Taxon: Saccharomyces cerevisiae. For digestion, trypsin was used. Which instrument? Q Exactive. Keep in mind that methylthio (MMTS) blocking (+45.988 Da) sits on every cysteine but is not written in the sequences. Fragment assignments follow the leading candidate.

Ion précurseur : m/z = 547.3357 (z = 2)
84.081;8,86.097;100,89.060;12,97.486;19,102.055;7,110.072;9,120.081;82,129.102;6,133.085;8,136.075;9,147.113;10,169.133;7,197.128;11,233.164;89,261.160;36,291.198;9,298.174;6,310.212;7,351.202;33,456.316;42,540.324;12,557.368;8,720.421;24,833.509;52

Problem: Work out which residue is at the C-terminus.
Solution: K = lysine.

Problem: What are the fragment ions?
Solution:
147.113 → y1
456.316 → y4
557.368 → y5
720.421 → y6
833.509 → y7
261.160 → b2
129.102 → y1-H2O
233.164 → a2
169.133 → int. PV-CO
197.128 → int. PV
298.174 → int. TPV
310.212 → int. PVL
84.081 → immonium K-NH3
86.097 → immonium L/I
120.081 → immonium F
136.075 → immonium Y

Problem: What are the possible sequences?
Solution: {"FIIYTPVLK": "99%"}

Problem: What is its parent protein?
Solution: ISWI one complex protein 4 (IOC4, Q04213), residues 92 to 100.

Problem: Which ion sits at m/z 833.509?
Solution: At m/z 833.509: y7, corresponding to the last 7 residues (IYTPVLK), charge 1+.

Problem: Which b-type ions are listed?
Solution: b2.

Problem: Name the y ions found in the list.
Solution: y1, y4, y5, y6 and y7.